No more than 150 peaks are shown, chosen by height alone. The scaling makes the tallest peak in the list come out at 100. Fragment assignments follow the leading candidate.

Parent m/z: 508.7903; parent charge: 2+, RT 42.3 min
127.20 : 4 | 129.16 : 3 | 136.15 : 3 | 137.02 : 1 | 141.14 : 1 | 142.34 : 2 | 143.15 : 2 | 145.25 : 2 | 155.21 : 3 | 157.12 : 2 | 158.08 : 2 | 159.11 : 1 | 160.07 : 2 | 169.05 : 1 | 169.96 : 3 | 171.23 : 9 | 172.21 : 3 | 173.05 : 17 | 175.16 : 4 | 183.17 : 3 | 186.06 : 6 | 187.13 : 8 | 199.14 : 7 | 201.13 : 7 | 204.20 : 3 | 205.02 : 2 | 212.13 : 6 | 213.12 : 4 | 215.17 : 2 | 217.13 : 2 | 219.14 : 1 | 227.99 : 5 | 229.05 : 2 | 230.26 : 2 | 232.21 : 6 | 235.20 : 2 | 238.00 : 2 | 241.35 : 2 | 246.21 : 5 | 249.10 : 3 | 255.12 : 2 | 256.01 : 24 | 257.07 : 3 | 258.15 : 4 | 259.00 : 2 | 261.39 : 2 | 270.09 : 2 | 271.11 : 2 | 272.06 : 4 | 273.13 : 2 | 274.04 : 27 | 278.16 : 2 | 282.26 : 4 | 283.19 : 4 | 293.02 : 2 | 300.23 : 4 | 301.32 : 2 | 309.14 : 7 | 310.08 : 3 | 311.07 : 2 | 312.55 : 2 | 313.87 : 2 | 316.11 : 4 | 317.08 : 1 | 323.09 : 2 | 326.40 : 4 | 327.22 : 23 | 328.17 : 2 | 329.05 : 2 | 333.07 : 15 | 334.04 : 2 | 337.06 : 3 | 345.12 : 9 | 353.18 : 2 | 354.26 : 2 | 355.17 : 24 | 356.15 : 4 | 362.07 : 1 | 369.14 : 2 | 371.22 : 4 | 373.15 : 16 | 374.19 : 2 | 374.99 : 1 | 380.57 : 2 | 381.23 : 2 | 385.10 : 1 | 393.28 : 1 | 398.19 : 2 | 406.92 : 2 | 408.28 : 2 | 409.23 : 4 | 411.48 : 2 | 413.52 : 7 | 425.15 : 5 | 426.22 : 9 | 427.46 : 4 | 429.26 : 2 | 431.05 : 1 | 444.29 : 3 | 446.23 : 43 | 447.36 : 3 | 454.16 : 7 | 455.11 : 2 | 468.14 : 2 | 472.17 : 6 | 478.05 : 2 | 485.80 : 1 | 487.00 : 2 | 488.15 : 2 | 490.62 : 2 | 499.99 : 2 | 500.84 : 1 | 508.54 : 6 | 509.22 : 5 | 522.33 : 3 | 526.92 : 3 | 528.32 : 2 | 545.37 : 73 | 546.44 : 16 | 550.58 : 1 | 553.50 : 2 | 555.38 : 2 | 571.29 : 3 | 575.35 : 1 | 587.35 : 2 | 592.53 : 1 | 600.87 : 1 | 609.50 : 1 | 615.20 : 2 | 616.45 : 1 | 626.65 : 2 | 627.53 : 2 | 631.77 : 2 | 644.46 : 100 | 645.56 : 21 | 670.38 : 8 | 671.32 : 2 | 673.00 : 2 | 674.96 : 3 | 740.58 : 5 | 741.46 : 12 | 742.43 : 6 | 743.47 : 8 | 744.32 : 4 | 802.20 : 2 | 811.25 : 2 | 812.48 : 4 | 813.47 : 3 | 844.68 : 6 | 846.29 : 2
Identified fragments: 175.16 (y1), 232.21 (y2), 333.07 (y3), 446.23 (y4), 545.37 (y5), 644.46 (y6), 743.47 (y7), 173.05 (b2), 274.04 (b3), 373.15 (b4), 472.17 (b5), 571.29 (b6), 158.08 (y1-17), 316.11 (y3-17), 429.26 (y4-17), 256.01 (b3-18), 355.17 (b4-18), 345.12 (a4), 356.15 (b4-18+i), 374.19 (b4+i), 447.36 (y4+i), 546.44 (y5+i), 645.56 (y6+i), 744.32 (y7+i)
First choice: GDTVVVLTGR, probability 0.99
Monoisotopic mass: 1015.5662 Da
Mass error: -0.2 ppm
Cleavages seen: 8 of 9
Measured neutral mass: 1015.566 Da

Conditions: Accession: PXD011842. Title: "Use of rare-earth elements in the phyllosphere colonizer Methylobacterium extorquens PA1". Sampled organism(s): Methylorubrum extorquens PA1. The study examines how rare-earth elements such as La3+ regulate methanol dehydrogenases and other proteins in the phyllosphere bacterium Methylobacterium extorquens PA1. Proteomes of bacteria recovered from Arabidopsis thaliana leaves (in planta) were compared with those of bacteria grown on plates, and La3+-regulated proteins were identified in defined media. The sample: strain: PA1; material: bacterial cells. Protease: trypsin. Mass spectrometer Orbitrap Fusion, fragmentation HCD. Fragment tolerance: 0.5 m/z.